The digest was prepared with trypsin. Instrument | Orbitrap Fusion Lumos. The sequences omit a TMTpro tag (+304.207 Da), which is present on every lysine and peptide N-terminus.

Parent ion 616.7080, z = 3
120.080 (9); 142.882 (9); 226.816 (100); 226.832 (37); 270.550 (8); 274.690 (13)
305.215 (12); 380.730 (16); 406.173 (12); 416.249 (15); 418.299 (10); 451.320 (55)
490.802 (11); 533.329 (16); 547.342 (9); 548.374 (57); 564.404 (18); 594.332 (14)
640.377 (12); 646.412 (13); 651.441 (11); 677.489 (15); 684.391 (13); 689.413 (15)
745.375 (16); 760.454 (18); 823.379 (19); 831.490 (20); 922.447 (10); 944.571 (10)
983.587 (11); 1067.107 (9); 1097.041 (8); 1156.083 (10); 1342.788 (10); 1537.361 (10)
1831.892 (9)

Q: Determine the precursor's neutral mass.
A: That works out to 1847.102 Da: (m/z − 1.00728) × 3.

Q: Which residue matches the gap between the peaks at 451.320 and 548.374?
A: The gap equals 97.054 and corresponds to proline (P), which has a residue mass of 97.053.

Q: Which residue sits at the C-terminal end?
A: K, lysine.

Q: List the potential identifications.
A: LDLNALNELPK, 0.99

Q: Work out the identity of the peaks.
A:
m/z 274.690: y2++
m/z 305.215: tag ion
m/z 418.299: b1+
m/z 451.320: y1+
m/z 533.329: b2+
m/z 548.374: y2+
m/z 646.412: b3+
m/z 760.454: b4+
m/z 831.490: b5+
m/z 944.571: b6+

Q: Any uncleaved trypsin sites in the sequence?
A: Zero.

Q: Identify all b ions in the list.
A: b1, b2, b3, b4, b5 and b6.

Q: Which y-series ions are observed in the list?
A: y1 and y2.

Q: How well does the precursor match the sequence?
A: The theoretical m/z is 616.7077, which gives an error of +0.4 ppm.